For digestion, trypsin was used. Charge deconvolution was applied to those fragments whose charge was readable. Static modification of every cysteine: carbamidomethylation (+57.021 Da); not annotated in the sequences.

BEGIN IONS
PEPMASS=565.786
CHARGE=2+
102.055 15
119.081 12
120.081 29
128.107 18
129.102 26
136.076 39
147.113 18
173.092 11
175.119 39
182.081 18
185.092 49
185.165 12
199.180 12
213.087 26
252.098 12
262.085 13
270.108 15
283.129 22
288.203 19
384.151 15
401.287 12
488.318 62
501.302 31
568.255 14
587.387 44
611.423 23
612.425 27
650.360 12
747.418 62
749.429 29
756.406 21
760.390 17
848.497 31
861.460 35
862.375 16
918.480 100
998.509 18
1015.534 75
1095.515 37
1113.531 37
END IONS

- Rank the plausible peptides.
  DPGNCVSLLR
Confidence: almost certain, 99%
Other possibilities: none found

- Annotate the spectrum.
  y1 175.119 | a2 185.092 | b2 213.087 | b3-H2O 252.098 | b3 270.108 | y2 288.203 | b4 384.151 | y3 401.287 | y4 488.318 | y5 587.387 | y6 747.418 | y7 861.460 | y8 918.480 | y9-NH3 998.509 | y9 1015.534

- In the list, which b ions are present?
  b2, b3 and b4.